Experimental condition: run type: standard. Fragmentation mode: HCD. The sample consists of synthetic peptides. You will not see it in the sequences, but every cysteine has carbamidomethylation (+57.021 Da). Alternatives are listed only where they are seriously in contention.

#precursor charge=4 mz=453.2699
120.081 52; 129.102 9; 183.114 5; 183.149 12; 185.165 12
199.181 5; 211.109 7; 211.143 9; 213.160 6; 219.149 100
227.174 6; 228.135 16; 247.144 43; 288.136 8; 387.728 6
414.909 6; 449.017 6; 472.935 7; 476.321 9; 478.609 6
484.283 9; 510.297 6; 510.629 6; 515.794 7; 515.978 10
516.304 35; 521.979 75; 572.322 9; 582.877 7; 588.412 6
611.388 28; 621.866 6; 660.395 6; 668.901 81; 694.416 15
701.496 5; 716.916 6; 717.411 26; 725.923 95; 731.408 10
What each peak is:
219.149	a2
725.923	y13++
668.901	y12++
521.979	y14+++
120.081	imm(F)
247.144	b2
611.388	y11++
717.411	y13-NH3++
228.135	internal-LN
185.165	internal-VL-CO
129.102	y1-H2O
476.321	y8++
484.283	y13+++
582.877	y10++
213.160	internal-VL
716.916	y13-H2O++
588.412	y5
449.017	p-NH3++++
227.174	internal-LI
701.496	y6
199.181	internal-LI-CO
First choice: FVLNDGNVHLISLKIK
Confidence: 99%
Formula: C84H140N22O22 | Calculated monoisotopic mass: 1809.0513 Da | Mass error: -0.4 ppm | Share of listed intensity explained: 77% | Bonds covered: 8 of 15